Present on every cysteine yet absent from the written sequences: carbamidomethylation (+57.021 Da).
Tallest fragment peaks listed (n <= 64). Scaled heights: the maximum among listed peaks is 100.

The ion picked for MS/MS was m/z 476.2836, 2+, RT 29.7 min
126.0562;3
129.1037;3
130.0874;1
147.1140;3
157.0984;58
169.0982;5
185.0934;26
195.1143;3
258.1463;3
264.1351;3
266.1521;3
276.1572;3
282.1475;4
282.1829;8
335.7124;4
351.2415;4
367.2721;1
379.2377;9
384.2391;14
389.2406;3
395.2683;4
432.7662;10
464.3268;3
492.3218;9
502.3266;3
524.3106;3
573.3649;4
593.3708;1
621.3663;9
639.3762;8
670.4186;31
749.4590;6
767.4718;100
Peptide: SPPPALLEK
Conf.: confident, 99%
Modified residues: none
Formula: C44H74N10O13
Monoisotopic mass: 950.5437 Da
Mass error: +9.4 ppm
Intensity explained: 94%
Backbone bonds with an ion: 8 of 8
Source protein: Beta-Ala-His dipeptidase (CNDP1, Q96KN2)
Residues: 29-37
Protein's organism: Homo sapiens
Neutral mass: 950.553 Da
Annotation: 147.11 is y1 | 276.16 is y2 | 389.24 is y3 | 502.33 is y4 | 573.36 is y5 | 670.42 is y6 | 335.71 is y6++ | 767.47 is y7 | 384.24 is y7++ | 432.77 is y8++ | 185.09 is b2 | 282.15 is b3 | 129.10 is y1-H2O | 130.09 is y1-NH3 | 258.15 is y2-H2O | 749.46 is y7-H2O | 264.14 is b3-H2O | 157.10 is a2 | 169.10 is internal PA | 195.11 is internal PP | 266.15 is internal PPA | 282.18 is internal PAL | 379.24 is internal PPAL | 395.27 is internal PALL | 492.32 is internal PPALL | 524.31 is internal PALLE | 621.37 is internal PPALLE

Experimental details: Derived from Homo sapiens. Fragment ions were generated by HCD.